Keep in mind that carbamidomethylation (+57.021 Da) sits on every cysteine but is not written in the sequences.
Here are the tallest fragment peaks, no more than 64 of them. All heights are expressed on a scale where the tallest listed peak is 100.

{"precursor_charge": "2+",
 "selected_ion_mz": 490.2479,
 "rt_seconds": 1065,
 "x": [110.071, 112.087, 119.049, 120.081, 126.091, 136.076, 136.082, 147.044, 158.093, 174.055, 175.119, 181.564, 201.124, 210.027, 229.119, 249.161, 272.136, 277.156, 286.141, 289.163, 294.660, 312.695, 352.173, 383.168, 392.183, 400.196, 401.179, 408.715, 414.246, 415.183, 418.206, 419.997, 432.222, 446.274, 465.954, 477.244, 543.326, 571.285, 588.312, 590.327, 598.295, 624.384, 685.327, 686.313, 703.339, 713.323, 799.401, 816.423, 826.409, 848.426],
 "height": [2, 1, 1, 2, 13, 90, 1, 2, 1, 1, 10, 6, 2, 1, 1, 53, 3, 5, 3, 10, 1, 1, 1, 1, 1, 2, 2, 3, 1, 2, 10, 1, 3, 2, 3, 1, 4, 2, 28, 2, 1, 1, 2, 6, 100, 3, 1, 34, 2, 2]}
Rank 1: YLDK(+42.01)ENR
ID confidence: 0.99
Modified residues: acetylation on K4
Molecular formula: C42H66N12O15
Theoretical neutral mass: 978.4771 Da
Mass error: +4.3 ppm
Share of listed intensity explained: 90%
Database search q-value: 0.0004
Taxon: Saccharomyces cerevisiae
Precursor neutral mass: 978.481 Da
Explained peaks: imm(R-NH3) at 112.09, imm(K(ac)-NH3) at 126.09, imm(Y) at 136.08, y1-NH3 at 158.09, y1 at 175.12, internal LD-CO at 201.12, internal LD at 229.12, a2 at 249.16, y2-NH3 at 272.14, b2 at 277.16, internal DK(+42.01) at 286.14, y2 at 289.16, y4^2 at 294.66, y5^2 at 352.17, b3 at 392.18, y3-H2O at 400.20, y3-NH3 at 401.18, y6^2 at 408.72, internal DK(+42.01)E at 415.18, y3 at 418.21, y4-NH3 at 571.29, y4 at 588.31, y5-H2O at 685.33, y5-NH3 at 686.31, y5 at 703.34, y6-NH3 at 799.40, y6 at 816.42

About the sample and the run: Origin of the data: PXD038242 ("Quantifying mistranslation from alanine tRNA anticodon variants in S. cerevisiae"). The biological source of the sample is Saccharomyces cerevisiae. Recorded for this sample: material: cells; medium: medium lacking leucine and uracil. Enzyme used for proteolysis: trypsin. Instrument: Orbitrap Eclipse, HCD.